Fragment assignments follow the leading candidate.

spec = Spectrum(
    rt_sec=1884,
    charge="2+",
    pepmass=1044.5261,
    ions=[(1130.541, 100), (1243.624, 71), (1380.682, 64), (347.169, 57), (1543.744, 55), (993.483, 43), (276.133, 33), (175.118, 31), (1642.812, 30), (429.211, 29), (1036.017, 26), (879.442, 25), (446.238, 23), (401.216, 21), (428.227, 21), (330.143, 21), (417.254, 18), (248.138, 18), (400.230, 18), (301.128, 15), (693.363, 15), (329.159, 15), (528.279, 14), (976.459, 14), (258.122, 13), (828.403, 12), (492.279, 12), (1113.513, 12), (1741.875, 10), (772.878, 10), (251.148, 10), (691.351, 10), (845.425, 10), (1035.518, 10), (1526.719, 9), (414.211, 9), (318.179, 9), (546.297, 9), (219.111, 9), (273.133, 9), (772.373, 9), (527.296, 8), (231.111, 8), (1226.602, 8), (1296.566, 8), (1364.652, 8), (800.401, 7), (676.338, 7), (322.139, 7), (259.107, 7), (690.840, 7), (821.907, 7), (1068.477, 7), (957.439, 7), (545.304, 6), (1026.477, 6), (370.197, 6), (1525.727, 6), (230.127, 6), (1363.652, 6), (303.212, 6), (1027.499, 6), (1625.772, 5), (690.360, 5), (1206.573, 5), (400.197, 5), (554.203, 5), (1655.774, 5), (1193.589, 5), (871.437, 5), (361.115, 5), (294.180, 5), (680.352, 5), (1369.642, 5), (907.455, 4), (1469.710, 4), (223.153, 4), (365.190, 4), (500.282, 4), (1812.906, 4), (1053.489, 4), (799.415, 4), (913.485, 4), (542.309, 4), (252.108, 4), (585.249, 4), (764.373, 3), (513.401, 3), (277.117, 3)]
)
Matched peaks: {"y1 +R": 175.118, "y2 +K": 303.212, "y3 +N": 417.254, "y4 +E": 546.297, "y5 +F": 693.363, "y6 +W": 879.442, "y7 +N": 993.483, "y8 +H": 1130.541, "y9 +L": 1243.624, "y10 +H": 1380.682, "y10²⁺": 690.840, "y11 +Y": 1543.744, "y11²⁺": 772.373, "y12 +V": 1642.812, "y12²⁺": 821.907, "y13 +V": 1741.875, "y13²⁺": 871.437, "y14 +A": 1812.906, "b2 +QF": 276.133, "b3 +A": 347.169, "b4 +V": 446.238, "b5 +V": 545.304, "b7 +YH": 845.425, "y3-NH3": 400.230, "y5-NH3": 676.338, "y7-NH3": 976.459, "y8-NH3": 1113.513, "y9-NH3": 1226.602, "y10-NH3": 1363.652, "y11-NH3": 1526.719, "y12-NH3": 1625.772, "b2-H2O": 258.122, "b2-NH3": 259.107, "b3-H2O": 329.159, "b3-NH3": 330.143, "b4-H2O": 428.227, "b4-NH3": 429.211, "b5-H2O": 527.296, "b5-NH3": 528.279, "b6-H2O": 690.360, "b7-NH3": 828.403, "b12-NH3": 1525.727, "a2": 248.138, "parent-H2O²⁺": 1035.518, "parent-NH3²⁺": 1036.017, "internal-FA": 219.111, "internal-HL-CO": 223.153, "internal-HL": 251.148, "internal-HN": 252.108, "internal-YH-CO": 273.133, "internal-FE": 277.117, "internal-YH": 301.128, "internal-FAV": 318.179, "internal-LHN": 365.190, "internal-VYH": 400.197, "internal-YHL": 414.211, "internal-HNWF": 585.249, "y11²⁺ iso1": 772.878, "y10-NH3 iso1": 1364.652}
Best match: QFAVVYHLHNWFENKR
Chance of being right: 99%
Alternative assignments: none
Calculated monoisotopic mass: 2087.0490 Da; Protein match: NADH-quinone oxidoreductase subunit C (nuoC, A5FKI8); Taxon: Flavobacterium johnsoniae; Observed mass: 2087.038 Da

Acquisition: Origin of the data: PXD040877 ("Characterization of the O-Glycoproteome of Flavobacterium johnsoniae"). The sample material stems from Flavobacterium johnsoniae UW101. Sample details: strain: UW101; material: soluble fraction; extract: SDS-PAGE gel bands, trypsin digest. The enzyme used for digestion was trypsin. What were the spectra measured on? Orbitrap Fusion Lumos.